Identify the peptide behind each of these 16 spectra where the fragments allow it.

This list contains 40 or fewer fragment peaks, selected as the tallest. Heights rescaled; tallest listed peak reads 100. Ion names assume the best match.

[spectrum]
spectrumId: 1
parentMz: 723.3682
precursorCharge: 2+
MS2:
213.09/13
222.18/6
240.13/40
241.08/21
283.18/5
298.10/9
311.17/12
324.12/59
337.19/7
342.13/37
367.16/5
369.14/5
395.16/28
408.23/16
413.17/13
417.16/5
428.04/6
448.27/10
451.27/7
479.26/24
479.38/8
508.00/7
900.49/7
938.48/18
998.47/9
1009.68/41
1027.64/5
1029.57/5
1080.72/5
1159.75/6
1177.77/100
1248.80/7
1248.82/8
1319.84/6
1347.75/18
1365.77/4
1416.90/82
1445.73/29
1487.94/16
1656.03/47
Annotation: prec 1445.73, y(4) 448.27, b(8) 998.47, y(6)-NH3^2 337.19, b(8)-H3PO4 900.49, y(2) 222.18, y(9) 1029.57, b(3) 417.16
Proposed peptide: S[Phospho]R[Label:13C(6)]SPLELEPEAK[Label:2H(4)]
P(correct): 0.25
Also possible: SR[Label:13C(6)]S[Phospho]PLELEPEAK[Label:2H(4)], probability 0.15; another sequence or form, probability 0.60
Localization is not certain.

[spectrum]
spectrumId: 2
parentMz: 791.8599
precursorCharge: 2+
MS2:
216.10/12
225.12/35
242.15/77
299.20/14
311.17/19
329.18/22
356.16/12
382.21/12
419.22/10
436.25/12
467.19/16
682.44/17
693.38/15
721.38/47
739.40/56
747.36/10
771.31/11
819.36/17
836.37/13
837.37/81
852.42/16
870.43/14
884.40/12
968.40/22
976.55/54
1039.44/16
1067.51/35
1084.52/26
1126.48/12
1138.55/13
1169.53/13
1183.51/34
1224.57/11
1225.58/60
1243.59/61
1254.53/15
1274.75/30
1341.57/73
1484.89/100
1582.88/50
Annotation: y(7) 837.37, b(2) 242.15, y(13) 1341.57, y(13)-H3PO4 1243.59, y(7)-H3PO4 739.40, b(2)-NH3 225.12, y(11) 1183.51, y(8) 968.40, b(3) 329.18, b(3)-H2O 311.17, y(7)-H2O 819.36, y(9) 1039.44, y(12) 1254.53, y(8)-H3PO4 870.43, internal QS 216.10, y(10) 1126.48, b(4)-H2O 382.21
Proposed peptide: LQSAGSAMPTSS[Phospho]SFK[Label:2H(4)]
P(correct): 0.30
Also possible: LQSAGSAMPTSSS[Phospho]FK[Label:2H(4)], probability 0.30; LQSAGSAMPTS[Phospho]SSFK[Label:2H(4)], probability 0.30
Localization is not certain.

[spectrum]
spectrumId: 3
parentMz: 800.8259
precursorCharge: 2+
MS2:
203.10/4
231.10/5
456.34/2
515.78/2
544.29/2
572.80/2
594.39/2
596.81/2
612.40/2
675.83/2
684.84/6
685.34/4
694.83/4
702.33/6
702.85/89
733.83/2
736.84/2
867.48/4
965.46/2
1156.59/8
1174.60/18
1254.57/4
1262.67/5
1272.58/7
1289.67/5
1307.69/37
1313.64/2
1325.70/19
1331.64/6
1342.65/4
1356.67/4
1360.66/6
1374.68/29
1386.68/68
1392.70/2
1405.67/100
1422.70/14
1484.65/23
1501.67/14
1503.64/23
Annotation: y(11)-H3PO4 1272.58, b(2) 231.10, a(2) 203.10, y(8)-H3PO4 965.46, y(5)-H3PO4 612.40, y(3) 456.34
Proposed peptide: TESGYGS[Phospho]ESS[Phospho]LR[Label:13C(6)]R[Label:13C(6)]
P(correct): 0.15
Also possible: TES[Phospho]GYGSESS[Phospho]LR[Label:13C(6)]R[Label:13C(6)], probability 0.15; TESGYGS[Phospho]ES[Phospho]SLR[Label:13C(6)]R[Label:13C(6)], probability 0.15; TES[Phospho]GYGSES[Phospho]SLR[Label:13C(6)]R[Label:13C(6)], probability 0.10; another sequence or form, probability 0.45
Localization is not certain.

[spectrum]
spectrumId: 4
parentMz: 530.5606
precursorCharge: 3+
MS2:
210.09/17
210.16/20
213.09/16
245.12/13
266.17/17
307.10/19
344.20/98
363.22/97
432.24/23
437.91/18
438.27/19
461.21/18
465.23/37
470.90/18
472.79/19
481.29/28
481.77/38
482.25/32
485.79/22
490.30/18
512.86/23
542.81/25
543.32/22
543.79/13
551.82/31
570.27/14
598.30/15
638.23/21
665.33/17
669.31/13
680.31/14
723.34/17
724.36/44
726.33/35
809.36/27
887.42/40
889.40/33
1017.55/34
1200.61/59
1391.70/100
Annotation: y(3) 363.22, y(10)-H3PO4 1200.61, y(8) 1017.55, y(2) 266.17, y(9)-H3PO4^2 543.79
Proposed peptide: SGM[Oxidation]NS[Phospho]PLR[Label:13C(6)]TT[Phospho]PDK[Label:2H(4)]
P(correct): 0.60
Also possible: SGM[Oxidation]NS[Phospho]PLR[Label:13C(6)]T[Phospho]TPDK[Label:2H(4)], probability 0.15; another sequence or form, probability 0.25
Localization is not certain.

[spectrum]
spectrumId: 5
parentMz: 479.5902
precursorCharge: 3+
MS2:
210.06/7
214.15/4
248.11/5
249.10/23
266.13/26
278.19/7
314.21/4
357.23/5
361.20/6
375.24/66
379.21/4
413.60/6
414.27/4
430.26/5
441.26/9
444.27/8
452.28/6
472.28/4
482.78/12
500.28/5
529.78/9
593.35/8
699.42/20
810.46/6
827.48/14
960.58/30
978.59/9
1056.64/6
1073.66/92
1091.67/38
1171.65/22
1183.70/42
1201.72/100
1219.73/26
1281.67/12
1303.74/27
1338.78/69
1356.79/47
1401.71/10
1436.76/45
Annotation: y(11)-H3PO4 1201.72, y(10)-H3PO4 1073.66, y(3) 375.24, prec 1436.76, y(9)-H3PO4 960.58, b(2) 266.13, b(2)-NH3 249.10, y(10) 1171.65, y(11)-H2O 1281.67, b(9)-H3PO4^2 482.78, y(9)^2 529.78, y(4)-H3PO4 444.27, y(2) 278.19, y(8)-H3PO4^2 452.28, b(3)-H2O 361.20, b(2)-H2O 248.11, y(3)-H2O 357.23, b(3) 379.21
Proposed peptide: HQLGPSLR[Label:13C(6)]S[Phospho]PPR[Label:13C(6)]
P(correct): 0.95

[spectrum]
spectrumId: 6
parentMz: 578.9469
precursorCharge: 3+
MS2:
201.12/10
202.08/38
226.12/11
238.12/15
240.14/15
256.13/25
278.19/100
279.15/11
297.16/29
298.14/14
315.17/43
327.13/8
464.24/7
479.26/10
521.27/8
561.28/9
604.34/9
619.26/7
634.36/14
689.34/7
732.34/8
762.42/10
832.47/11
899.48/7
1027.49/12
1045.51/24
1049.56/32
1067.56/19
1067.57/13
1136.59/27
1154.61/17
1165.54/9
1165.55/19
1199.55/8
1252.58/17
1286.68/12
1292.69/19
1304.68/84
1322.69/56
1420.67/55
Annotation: y(2) 278.19, y(13)-H3PO4 1322.69, y(13) 1420.67, b(3) 315.17, b(2) 202.08, b(3)-H2O 297.16, internal PAS 256.13, y(11)-H3PO4 1154.61, y(11) 1252.58, internal PAS-H2O 238.12, y(6)-H3PO4 634.36, y(10)-H3PO4 1067.57, internal SL 201.12, y(7)-H3PO4 762.42, y(10) 1165.54, internal PASPAH 561.28, y(6) 732.34, y(5) 619.26, y(8)-H3PO4 899.48
Proposed peptide: NSLPASPAHQLSSS[Phospho]PR[Label:13C(6)]
P(correct): 0.80
Also possible: NSLPASPAHQLSS[Phospho]SPR[Label:13C(6)], probability 0.10; NSLPASPAHQLS[Phospho]SSPR[Label:13C(6)], probability 0.10
Localization is not certain.

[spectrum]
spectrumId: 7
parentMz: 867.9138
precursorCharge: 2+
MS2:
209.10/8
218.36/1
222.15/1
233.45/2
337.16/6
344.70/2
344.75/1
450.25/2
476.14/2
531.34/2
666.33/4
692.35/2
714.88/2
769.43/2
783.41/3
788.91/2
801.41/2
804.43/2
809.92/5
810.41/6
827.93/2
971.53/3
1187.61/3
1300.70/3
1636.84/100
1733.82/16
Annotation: b(2) 209.10, b(3) 337.16, b(6) 666.33, y(8)-H3PO4 971.53, y(11)-H3PO4 1300.70, y(13)-H3PO4^2 783.41, y(10)-H3PO4 1187.61, b(4) 450.25, y(12)-H3PO4^2 714.88, y(4) 531.34
Proposed peptide: AHQITDES[Phospho]LESTR[Label:13C(6)]R[Label:13C(6)]
P(correct): 0.75
Also possible: AHQITDESLES[Phospho]TR[Label:13C(6)]R[Label:13C(6)], probability 0.10; AHQITDESLEST[Phospho]R[Label:13C(6)]R[Label:13C(6)], probability 0.05
Localization is not certain.

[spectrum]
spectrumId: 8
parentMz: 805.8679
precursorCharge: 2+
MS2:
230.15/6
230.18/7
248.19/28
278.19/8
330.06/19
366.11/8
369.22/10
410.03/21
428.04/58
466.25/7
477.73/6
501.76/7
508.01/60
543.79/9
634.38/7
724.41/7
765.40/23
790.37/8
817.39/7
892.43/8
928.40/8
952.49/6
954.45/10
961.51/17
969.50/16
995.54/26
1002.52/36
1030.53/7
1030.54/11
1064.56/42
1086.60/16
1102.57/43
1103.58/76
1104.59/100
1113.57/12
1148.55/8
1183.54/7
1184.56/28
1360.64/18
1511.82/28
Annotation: y(10)-H3PO4 1064.56, y(2) 248.19, y(9) 995.54, y(12) 1360.64, y(2)-H2O 230.18, y(6) 634.38
Proposed peptide: YSPTS[Phospho]PTYSPTTPK[Label:2H(4)]
P(correct): 0.60
Also possible: another sequence or form, probability 0.40

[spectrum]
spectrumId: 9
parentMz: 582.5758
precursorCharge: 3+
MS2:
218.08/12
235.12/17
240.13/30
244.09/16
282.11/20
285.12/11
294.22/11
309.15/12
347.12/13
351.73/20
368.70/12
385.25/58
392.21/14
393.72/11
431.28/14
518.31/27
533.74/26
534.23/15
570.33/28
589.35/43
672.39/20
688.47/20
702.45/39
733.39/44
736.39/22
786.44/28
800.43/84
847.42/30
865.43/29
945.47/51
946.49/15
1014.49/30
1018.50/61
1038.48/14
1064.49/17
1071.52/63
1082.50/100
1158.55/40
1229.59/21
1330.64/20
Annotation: y(10)-H3PO4 1071.52, y(3) 385.25, y(8) 945.47, y(6) 733.39, y(11)-H3PO4 1158.55, y(9)-H3PO4 1014.49, y(5) 570.33, y(12)-H3PO4 1229.59, y(13)-H3PO4 1330.64
Proposed peptide: ADMTASGS[Phospho]PDYGQPHK[Label:2H(4)]
P(correct): 0.98

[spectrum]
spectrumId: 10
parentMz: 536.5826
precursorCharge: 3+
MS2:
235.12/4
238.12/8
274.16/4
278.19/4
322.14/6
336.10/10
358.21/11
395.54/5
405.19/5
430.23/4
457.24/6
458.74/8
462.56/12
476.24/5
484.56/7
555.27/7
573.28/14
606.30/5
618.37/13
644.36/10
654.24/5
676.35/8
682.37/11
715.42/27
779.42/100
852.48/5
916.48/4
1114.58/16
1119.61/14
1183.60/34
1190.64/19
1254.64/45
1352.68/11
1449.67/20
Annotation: y(7) 779.42, y(12)-H3PO4 1254.64, y(11)-H3PO4 1183.60, y(7)-CH4SO 715.42, y(13) 1449.67, y(10) 1114.58, b(12)-H3PO4^2 573.28, y(6)-CH4SO 618.37, y(6) 682.37, internal PAS[Phospho] 336.10, y(13)-H3PO4^2 676.35, y(8)^2 458.74, b(3)-H2O 238.12, y(8)-CH4SO 852.48, y(8) 916.48, y(2) 278.19, internal HP 235.12
Proposed peptide: SAPAS[Phospho]PTHPGLM[Oxidation]SPR[Label:13C(6)]
P(correct): 0.90
Also possible: S[Phospho]APASPTHPGLM[Oxidation]SPR[Label:13C(6)], probability 0.05
Localization is not certain.

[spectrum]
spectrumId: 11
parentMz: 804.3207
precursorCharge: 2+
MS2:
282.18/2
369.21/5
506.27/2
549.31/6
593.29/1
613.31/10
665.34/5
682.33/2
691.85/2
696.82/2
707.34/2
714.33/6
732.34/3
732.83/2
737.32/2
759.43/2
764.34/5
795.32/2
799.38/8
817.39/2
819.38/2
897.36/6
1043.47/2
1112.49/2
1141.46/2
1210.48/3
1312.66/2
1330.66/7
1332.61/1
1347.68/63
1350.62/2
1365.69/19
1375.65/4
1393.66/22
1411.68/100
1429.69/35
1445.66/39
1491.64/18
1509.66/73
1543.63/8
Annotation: y(5) 613.31, y(5)-CH4SO 549.31, b(7)-H3PO4 897.36, b(3)-H3PO4 369.21, y(10)-H3PO4 1210.48, y(9) 1141.46, prec-H2O^2 795.32, b(4)-H3PO4 506.27, y(7)-H3PO4 819.38, y(6)-H3PO4 682.33, y(2) 282.18, y(9)-H3PO4 1043.47, b(5)-H3PO4 593.29
Proposed peptide: R[Label:13C(6)]HS[Phospho]HSHS[Phospho]PM[Oxidation]STR[Label:13C(6)]
P(correct): 0.85
Also possible: another sequence or form, probability 0.15

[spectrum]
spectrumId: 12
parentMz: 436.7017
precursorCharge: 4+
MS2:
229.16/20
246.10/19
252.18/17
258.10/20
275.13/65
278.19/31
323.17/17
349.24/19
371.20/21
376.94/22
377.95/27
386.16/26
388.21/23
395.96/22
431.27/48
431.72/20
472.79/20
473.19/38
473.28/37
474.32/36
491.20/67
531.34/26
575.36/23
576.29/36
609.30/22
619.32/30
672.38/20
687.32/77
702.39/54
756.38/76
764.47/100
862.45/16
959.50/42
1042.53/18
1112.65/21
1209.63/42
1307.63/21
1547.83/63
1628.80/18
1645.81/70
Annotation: y(7)-H3PO4 764.47, b(6)-H3PO4 687.32, b(4) 491.20, b(2) 275.13, y(8)-H3PO4^2 431.27, y(8) 959.50, b(4)-H2O 473.19, b(3)-H2O 386.16, y(3) 349.24, b(4)^2 246.10, y(9)-H3PO4 1042.53, y(2) 252.18, y(7) 862.45
Proposed peptide: HHESIT[Phospho]PPSR[Label:13C(6)]S[Phospho]PTK[Label:2H(4)]
P(correct): 0.85
Also possible: HHESIT[Phospho]PPS[Phospho]R[Label:13C(6)]SPTK[Label:2H(4)], probability 0.15
Localization is not certain.

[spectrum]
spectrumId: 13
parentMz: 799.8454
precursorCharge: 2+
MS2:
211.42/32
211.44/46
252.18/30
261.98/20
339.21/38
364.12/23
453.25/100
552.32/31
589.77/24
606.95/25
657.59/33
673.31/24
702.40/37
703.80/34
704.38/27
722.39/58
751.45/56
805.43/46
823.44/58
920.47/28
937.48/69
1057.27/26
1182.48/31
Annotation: y(4) 453.25, y(9)-H3PO4 937.48, y(7)-H3PO4 722.39, y(8)-H3PO4 823.44, y(3) 339.21, y(5) 552.32, y(2) 252.18, internal SEM[Oxidation] 364.12
Proposed peptide: LSSEM[Oxidation]NTS[Phospho]TVNSAR[Label:13C(6)]
P(correct): 0.70
Also possible: LSSEM[Oxidation]NTST[Phospho]VNSAR[Label:13C(6)], probability 0.25
Localization is not certain.

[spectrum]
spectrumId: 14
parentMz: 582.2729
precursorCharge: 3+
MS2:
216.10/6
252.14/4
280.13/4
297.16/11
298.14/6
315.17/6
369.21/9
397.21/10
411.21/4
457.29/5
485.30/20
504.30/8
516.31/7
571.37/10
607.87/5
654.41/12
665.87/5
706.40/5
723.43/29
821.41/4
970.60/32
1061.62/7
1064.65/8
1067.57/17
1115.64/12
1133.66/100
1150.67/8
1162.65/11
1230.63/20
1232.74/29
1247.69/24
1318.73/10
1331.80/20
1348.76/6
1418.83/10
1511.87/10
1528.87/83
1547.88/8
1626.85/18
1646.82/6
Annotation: y(12) 1247.69, y(13) 1318.73, y(10) 1061.62
Proposed peptide: S[Phospho]GSDAGEAR[Label:13C(6)]PPTPASPR[Label:13C(6)]
P(correct): 0.20
Also possible: SGS[Phospho]DAGEAR[Label:13C(6)]PPTPASPR[Label:13C(6)], probability 0.10; another sequence or form, probability 0.70
Localization is not certain.

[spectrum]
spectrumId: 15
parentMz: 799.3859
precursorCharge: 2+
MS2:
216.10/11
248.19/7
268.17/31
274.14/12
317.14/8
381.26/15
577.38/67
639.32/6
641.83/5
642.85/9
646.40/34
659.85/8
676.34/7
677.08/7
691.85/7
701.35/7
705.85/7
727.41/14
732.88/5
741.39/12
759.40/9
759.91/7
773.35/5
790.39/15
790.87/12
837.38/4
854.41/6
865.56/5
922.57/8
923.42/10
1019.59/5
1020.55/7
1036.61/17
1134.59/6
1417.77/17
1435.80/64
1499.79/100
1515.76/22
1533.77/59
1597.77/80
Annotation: prec 1597.77, y(5) 577.38, y(6)-H3PO4 646.40, y(2) 268.17, y(10)-H3PO4 1036.61, y(3) 381.26, prec-NH3^2 790.87, b(2) 216.10, b(9)-H3PO4 923.42, y(9)-H3PO4 922.57, y(12)-CH4SO^2 659.85, b(3) 317.14, y(9) 1020.55, y(12)^2 691.85, y(10) 1134.59, y(8)-H3PO4 865.56, b(8)-NH3 837.38
Proposed peptide: TNTM[Oxidation]NGSK[Label:2H(4)]S[Phospho]PVISR[Label:13C(6)]
P(correct): 0.98

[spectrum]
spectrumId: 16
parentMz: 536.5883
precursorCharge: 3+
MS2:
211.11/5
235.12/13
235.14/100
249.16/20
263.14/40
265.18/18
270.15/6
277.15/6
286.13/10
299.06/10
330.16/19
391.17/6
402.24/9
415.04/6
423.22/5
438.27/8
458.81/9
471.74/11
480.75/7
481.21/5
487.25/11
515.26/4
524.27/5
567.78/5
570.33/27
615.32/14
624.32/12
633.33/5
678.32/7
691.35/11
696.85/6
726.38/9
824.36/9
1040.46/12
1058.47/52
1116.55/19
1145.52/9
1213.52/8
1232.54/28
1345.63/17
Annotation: a(2) 235.14, y(9) 1058.47, b(2) 263.14, y(11) 1232.54, y(5) 570.33, y(2) 265.18, y(12) 1345.63, internal PH 235.12, y(9)-H2O 1040.46, y(12)-H3PO4^2 624.32, y(3) 402.24, y(7) 824.36, y(7)-H3PO4 726.38, y(9)-H3PO4^2 480.75, y(5)-NH3^2 277.15, y(11)-H3PO4^2 567.78, y(10)-H3PO4^2 524.27, y(8)^2 481.21
Proposed peptide: VYISSPHSS[Phospho]PAHNK[Label:2H(4)]
P(correct): 0.80
Also possible: VYISSPHS[Phospho]SPAHNK[Label:2H(4)], probability 0.20
Localization is not certain.

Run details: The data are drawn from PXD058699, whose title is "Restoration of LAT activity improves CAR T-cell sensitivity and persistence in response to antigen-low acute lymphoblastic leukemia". The sample was sourced from Homo sapiens. Proteins were cut into peptides with trypsin. Instrument = Q Exactive HF-X. Processing: isotope clusters collapsed and converted to charge 1; other peaks left as measured.